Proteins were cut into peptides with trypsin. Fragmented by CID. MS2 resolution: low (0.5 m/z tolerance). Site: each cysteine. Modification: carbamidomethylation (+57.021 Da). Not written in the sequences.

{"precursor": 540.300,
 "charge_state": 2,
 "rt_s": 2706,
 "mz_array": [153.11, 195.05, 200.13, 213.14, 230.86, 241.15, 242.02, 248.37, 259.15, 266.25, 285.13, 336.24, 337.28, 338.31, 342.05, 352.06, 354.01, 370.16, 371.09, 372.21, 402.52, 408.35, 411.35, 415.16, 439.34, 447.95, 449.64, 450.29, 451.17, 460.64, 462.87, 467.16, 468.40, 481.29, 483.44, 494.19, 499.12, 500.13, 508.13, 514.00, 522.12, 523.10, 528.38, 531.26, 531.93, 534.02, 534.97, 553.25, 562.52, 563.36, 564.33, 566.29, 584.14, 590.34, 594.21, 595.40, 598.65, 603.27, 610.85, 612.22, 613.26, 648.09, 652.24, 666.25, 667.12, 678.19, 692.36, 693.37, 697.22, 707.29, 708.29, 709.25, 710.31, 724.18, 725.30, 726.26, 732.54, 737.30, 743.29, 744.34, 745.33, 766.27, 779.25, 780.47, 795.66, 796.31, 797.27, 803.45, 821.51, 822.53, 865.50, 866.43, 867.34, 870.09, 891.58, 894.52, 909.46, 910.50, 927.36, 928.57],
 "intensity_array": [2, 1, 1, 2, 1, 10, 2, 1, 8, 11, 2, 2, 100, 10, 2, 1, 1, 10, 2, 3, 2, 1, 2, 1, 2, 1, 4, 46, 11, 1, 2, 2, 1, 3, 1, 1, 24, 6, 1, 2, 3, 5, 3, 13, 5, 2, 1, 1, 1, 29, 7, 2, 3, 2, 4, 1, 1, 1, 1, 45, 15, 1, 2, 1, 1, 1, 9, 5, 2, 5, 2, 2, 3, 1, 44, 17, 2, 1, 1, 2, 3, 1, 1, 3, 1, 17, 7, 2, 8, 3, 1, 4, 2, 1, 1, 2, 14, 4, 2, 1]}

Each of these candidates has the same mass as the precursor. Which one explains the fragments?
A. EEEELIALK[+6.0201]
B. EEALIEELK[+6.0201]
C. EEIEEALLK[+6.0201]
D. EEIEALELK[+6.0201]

EEEELIALK[+6.0201] (A).

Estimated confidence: firm, 99%
Assigned peaks: y2 = 266.25, y3 = 337.28, y4 = 450.29, y5 = 563.36, y6 = 692.36, y7 = 821.51, b2 = 259.15, b8 = 927.36, b2-H2O = 241.15, b3-H2O = 370.16, b4-H2O = 499.12, b5-H2O = 612.22, b6-H2O = 725.30, b7-H2O = 796.31, b8-H2O = 909.46, precursor-H2O²⁺ = 531.26, b3-H2O+i = 371.09, y4+i = 451.17, b4-H2O+i = 500.13, y5+i = 564.33, b5-H2O+i = 613.26, y6+i = 693.37, b6-H2O+i = 726.26, b7-H2O+i = 797.27, y7+i = 822.53, b8-H2O+i = 910.50